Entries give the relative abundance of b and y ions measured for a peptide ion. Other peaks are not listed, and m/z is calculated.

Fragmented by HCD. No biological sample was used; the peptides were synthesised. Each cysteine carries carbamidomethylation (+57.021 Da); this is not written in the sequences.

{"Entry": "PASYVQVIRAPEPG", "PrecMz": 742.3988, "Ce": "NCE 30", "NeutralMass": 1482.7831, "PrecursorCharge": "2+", "x": [1386.738,1315.700,1311.706,1228.668,1085.610,1065.605,1014.573,966.537,838.478,745.388,739.410,656.356,646.320,626.326,543.309,518.261,419.193,399.187,370.208,302.135,256.129,173.092,169.097], "relInt": [10,26,19,13,10,36,12,72,25,9,35,15,6,26,8,9,27,8,11,8,41,100,34], "annotation": ["y13","y12","b12","y11","b10","y10","b9","y9","y8","b7","y7","b12^2+","b6","y6","b10^2+","b5","b4","y4","y7^2+","y3","b3","y2","b2"]}

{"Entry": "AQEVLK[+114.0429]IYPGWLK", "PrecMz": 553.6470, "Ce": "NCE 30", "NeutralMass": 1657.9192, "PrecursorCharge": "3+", "x": [1231.720,1118.636,896.520,876.498,783.436,763.414,730.419,665.898,616.364,600.350,559.821,541.298,503.298,446.276,428.214,382.211,329.146,300.679,260.197,200.103,147.113], "relInt": [2,3,10,20,14,41,3,2,9,100,9,11,10,4,12,5,15,14,6,22,6], "annotation": ["y9","y8","b7","y7","b6","y6","y11^2+","y10^2+","y9^2+","y5","y8^2+","b5","y4","y3","b4","y6^2+","b3","y5^2+","y2","b2","y1"]}

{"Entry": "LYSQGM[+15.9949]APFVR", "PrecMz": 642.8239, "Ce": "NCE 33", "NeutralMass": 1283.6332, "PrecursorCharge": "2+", "x": [1171.556,1008.493,921.461,793.403,736.381,589.346,586.282,549.267,518.309,504.750,461.234,421.256,364.187,277.155,274.187,175.119], "relInt": [6,78,23,100,20,60,2,1,96,6,4,6,11,54,8,34], "annotation": ["y10","y9","y8","y7","y6","y5","y10^2+","b5","y4","y9^2+","y8^2+","y3","b3","b2","y2","y1"]}

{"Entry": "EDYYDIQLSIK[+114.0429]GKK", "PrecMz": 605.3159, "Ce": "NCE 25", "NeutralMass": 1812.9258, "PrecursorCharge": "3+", "x": [1015.626,887.567,842.949,785.435,774.483,703.904,687.451,622.372,574.367,564.859,508.317,444.287,408.140,387.745,332.229,245.077,147.113], "relInt": [2,5,6,28,6,82,2,100,2,27,13,4,2,4,3,8,2], "annotation": ["y8","y7","y13^2+","y12^2+","y6","y11^2+","y5","y10^2+","y4","y9^2+","y8^2+","y7^2+","b3","y6^2+","y3","b2","y1"]}